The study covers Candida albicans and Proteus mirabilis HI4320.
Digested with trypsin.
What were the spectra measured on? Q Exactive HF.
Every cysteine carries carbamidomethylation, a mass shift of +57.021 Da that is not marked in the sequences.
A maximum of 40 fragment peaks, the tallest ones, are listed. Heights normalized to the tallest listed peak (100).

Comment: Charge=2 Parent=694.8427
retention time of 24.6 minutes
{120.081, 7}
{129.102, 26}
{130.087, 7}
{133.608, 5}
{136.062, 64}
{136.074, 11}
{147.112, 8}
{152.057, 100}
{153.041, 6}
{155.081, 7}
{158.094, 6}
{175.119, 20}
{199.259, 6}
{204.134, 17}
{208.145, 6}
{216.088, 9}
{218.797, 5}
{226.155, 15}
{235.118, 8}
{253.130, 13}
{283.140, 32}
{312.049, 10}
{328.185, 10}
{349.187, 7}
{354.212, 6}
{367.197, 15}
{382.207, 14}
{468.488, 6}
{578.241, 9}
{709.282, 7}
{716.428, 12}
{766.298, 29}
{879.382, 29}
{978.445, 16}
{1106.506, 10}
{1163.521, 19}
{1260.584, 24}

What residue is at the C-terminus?
The residue is arginine (R).

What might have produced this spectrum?
#1 KPGQVIGMGCGER (99%)

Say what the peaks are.
175.12: y1
578.24: y5
709.28: y6
766.30: y7
879.38: y8
978.45: y9
1106.51: y10
1163.52: y11
1260.58: y12
226.16: b2
158.09: y1-NH3
208.15: b2-H2O
283.14: PGQ internal
382.21: PGQV internal